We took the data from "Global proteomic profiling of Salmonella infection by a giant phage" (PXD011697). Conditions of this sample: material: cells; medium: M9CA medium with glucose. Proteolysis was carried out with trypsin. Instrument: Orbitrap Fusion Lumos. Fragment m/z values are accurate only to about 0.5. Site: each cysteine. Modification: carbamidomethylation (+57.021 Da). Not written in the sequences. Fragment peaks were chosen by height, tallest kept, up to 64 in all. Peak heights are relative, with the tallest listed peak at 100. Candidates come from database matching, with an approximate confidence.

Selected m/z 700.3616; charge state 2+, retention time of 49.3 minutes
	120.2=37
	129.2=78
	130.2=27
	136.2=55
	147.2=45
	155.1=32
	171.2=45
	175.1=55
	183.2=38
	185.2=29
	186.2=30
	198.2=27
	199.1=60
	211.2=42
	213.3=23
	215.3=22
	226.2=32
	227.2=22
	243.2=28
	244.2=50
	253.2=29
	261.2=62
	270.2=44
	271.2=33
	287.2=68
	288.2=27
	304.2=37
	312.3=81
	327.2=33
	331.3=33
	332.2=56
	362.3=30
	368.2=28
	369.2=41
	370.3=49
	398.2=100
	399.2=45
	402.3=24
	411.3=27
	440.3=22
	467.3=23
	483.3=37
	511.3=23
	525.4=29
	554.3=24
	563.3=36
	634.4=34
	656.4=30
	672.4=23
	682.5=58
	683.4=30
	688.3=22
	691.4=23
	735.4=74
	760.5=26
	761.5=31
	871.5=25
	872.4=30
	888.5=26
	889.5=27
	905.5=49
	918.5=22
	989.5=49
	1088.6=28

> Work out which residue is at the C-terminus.
Lysine [K].

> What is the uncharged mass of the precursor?
From (m/z − 1.00728) × 2 we get 1398.709 Da.

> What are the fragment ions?
m/z 147.2: y1
m/z 261.2: y2
m/z 362.3: y3
m/z 525.4: y4
m/z 688.3: y5
m/z 918.5: y7
m/z 989.5: y8
m/z 1088.6: y9
m/z 199.1: b2
m/z 312.3: b3
m/z 411.3: b4
m/z 129.2: y1-H2O
m/z 243.2: y2-H2O
m/z 171.2: a2
m/z 691.4: precursor-H2O^2+
m/z 136.2: Imm-Y

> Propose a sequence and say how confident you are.
TPLVATEYYTNK
Confidence in the match: 99%